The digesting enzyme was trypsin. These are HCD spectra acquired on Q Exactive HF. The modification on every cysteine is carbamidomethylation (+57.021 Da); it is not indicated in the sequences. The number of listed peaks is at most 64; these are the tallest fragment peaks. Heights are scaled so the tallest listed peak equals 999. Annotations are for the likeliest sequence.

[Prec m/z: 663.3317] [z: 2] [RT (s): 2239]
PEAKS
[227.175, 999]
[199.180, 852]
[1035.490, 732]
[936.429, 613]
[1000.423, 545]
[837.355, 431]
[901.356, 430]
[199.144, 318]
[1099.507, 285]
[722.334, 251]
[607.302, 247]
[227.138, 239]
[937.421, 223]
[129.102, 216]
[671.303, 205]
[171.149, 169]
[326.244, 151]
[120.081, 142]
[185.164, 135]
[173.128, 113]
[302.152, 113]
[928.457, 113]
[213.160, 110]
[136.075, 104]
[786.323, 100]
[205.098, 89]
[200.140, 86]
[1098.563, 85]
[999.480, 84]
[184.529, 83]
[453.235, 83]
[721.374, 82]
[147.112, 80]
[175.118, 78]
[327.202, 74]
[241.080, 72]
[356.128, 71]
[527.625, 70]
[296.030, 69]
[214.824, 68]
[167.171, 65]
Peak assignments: 120.081 (immonium F), 171.149 (internal-VV-CO), 175.118 (y1), 185.164 (internal-LV-CO), 199.144 (internal-VV), 199.180 (a2), 213.160 (internal-LV), 227.175 (b2), 326.244 (b3), 453.235 (y3), 607.302 (y5-CH4SO), 671.303 (y5), 722.334 (y6-CH4SO), 786.323 (y6), 837.355 (y7-CH4SO), 901.356 (y7), 936.429 (y8-CH4SO), 1000.423 (y8), 1035.490 (y9-CH4SO), 1099.507 (y9)
Peptide matches:
  ILVVDDAM[Oxidation]FMR: favoured, 80%
  ILVVDDAMFM[Oxidation]R: outside chance, 15%